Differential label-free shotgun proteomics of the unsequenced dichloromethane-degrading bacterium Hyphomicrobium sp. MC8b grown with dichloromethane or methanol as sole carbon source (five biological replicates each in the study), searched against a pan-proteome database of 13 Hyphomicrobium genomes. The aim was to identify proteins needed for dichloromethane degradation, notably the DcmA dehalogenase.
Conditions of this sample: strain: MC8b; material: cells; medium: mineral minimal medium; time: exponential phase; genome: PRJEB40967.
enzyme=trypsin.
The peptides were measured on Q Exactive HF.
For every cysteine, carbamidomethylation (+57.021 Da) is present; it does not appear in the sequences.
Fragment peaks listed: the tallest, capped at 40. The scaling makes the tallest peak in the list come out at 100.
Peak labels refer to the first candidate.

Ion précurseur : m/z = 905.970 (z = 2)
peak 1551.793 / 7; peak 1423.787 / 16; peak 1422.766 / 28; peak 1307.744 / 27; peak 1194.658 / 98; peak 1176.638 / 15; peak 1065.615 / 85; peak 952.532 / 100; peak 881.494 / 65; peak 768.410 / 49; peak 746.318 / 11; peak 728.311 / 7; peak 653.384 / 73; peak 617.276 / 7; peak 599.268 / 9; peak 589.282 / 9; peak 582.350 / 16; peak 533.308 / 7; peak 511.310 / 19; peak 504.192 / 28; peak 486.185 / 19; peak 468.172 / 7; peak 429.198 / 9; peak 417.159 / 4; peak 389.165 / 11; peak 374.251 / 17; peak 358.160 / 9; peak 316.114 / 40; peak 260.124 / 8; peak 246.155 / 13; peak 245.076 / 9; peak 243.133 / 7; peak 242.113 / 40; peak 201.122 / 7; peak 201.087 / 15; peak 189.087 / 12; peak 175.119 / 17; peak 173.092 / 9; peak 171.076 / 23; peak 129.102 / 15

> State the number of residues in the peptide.
17 residues long.

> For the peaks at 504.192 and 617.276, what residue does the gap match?
Between the peaks lies a gap of 113.084, matching leucine or isoleucine (L/I), for which the residue mass is 113.084.

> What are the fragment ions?
171.076: b2-H2O
173.092: int TA
175.119: y1
189.087: b2
201.087: int AE
242.113: b3-H2O
243.133: int IE
245.076: int ED
246.155: y2
260.124: b3
316.114: int AED
358.160: int EDI
374.251: y3
389.165: b4
417.159: int TAED
429.198: int AEDI
486.185: b5-H2O
504.192: b5
511.310: y4
533.308: y10^2
582.350: y5
589.282: a6
599.268: b6-H2O
617.276: b6
653.384: y6
728.311: b7-H2O
746.318: b7
768.410: y7
881.494: y8
952.532: y9
1065.615: y10
1176.638: y11-H2O
1194.658: y11
1307.744: y12
1422.766: y13

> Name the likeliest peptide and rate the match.
STAEDIELALDAAHKAR
Match confidence: firm, 99%

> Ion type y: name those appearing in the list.
y1, y2, y3, y4, y5, y6, y7, y8, y9, y10, y11, y12 and y13.

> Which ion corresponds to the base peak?
The m/z 952.532 peak is y9, meaning the last 9 residues (ALDAAHKAR), charge 1+.

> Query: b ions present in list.
b2, b3, b4, b5, b6 and b7.